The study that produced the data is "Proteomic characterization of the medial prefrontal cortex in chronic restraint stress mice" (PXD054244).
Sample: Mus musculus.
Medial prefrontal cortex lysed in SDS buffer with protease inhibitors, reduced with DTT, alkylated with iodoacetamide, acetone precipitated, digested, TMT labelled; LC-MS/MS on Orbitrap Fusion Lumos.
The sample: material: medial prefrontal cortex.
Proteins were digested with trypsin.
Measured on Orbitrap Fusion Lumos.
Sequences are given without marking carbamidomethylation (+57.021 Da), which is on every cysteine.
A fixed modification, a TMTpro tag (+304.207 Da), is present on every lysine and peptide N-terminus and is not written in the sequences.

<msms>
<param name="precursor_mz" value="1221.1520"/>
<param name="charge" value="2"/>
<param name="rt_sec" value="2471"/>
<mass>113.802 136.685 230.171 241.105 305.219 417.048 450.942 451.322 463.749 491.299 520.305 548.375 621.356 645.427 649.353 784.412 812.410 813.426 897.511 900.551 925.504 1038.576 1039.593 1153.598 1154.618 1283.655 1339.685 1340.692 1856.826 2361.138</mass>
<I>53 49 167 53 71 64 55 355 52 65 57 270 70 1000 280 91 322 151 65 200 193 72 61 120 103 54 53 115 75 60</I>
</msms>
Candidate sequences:
* SQEYLLDEGMAPGTPPK	secure, 99%
Mods: only the fixed ones
Calculated monoisotopic mass: 2440.2805 Da
Error: +3.7 ppm
Matched intensity: 68%
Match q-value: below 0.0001
Source protein: Caskin-1 (Caskin1, Q6P9K8)
Species: Mus musculus
Peak annotations: 451.32 y1 +K | 548.38 y2 +P | 645.43 y3 +P | 900.55 y6 +PGT | 520.31 b2 +SQ | 649.35 b3 +E | 812.41 b4 +Y | 925.50 b5 +L | 1038.58 b6 +L | 1153.60 b7 +D | 1339.69 b9 +EG | 621.36 a3